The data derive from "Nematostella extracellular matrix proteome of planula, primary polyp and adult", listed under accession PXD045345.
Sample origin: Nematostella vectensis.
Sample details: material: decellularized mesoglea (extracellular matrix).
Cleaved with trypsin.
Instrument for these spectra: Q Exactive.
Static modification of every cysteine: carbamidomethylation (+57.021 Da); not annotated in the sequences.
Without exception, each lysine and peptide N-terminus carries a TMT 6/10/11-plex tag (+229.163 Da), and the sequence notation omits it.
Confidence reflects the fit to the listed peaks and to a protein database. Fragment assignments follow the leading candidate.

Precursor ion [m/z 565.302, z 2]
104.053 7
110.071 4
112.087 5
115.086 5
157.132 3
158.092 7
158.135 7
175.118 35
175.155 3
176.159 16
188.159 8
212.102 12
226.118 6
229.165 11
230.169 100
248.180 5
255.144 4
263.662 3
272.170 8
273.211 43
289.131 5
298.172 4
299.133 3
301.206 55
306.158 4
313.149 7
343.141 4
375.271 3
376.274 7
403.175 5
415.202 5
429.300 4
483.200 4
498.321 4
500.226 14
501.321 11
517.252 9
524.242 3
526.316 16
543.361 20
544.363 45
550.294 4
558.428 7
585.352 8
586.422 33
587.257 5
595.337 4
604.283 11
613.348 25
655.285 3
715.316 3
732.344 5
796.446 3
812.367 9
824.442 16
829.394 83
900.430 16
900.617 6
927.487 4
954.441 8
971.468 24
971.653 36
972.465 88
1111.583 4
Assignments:
  175.118 y1 +R
  306.158 y2 +M
  517.252 y4 +PN
  604.283 y5 +S
  732.344 y6 +Q
  829.394 y7 +P
  415.202 y7++
  301.206 b1 +A
  526.316 b3 +PQ
  613.348 b4 +S
  824.442 b6 +PN
  158.092 y1-NH3
  289.131 y2-NH3
  403.175 y3-NH3
  500.226 y4-NH3
  587.257 y5-NH3
  715.316 y6-NH3
  812.367 y7-NH3
  595.337 b4-H2O
  273.211 a1
  498.321 a3
  585.352 a4
  796.446 a6
  299.133 internal SPN
  313.149 internal PQS
  343.141 internal PNM
  524.242 internal PQSPN
  655.285 internal PQSPNM
  104.053 M immonium
  112.087 R-NH3 immonium
  230.169 cleaved tag
Candidate: APQSPNMR (0.99)
Explained intensity: 55%
Species: Nematostella vectensis
Precursor neutral mass: 1128.589 Da
Stretches of unproven order: P5-N6